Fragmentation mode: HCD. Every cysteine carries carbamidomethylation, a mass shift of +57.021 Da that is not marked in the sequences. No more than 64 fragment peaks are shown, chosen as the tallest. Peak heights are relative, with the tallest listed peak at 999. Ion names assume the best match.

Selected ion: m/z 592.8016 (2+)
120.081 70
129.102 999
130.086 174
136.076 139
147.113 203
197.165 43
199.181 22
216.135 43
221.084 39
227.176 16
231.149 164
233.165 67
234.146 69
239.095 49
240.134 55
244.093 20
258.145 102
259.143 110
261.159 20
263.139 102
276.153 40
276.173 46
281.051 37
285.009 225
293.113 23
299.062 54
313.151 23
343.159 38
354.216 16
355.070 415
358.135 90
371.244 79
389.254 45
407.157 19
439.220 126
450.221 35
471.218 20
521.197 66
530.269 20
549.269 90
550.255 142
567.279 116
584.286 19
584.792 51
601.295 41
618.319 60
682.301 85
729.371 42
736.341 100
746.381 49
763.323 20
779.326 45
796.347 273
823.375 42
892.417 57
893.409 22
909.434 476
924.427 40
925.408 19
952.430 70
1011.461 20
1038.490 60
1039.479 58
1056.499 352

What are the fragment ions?
mz,ion
147.113,y1 +K
276.153,y2 +E
439.220,y3 +Y
567.279,y4 +Q
682.301,y5 +D
796.347,y6 +N
1056.499,y8 +FI
276.173,b2 +KF
389.254,b3 +I
618.319,b5 +ND
746.381,b6 +Q
909.434,b7 +Y
1038.490,b8 +E
129.102,y1-H2O
130.086,y1-NH3
258.145,y2-H2O
549.269,y4-H2O
550.255,y4-NH3
779.326,y6-NH3
1039.479,y8-NH3
259.143,b2-NH3
371.244,b3-H2O
601.295,b5-NH3
892.417,b7-NH3
584.286,parent-NH3++
233.165,internal-FI-CO
244.093,internal-DQ
261.159,internal-FI
293.113,internal-YE
343.159,internal-IND
358.135,internal-NDQ
407.157,internal-DQY
471.218,internal-INDQ
521.197,internal-NDQY
120.081,Imm-F
136.076,Imm-Y

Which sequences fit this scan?
KFINDQYEK
Match probability: 99%

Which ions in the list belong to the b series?
b2, b3, b5, b6, b7 and b8.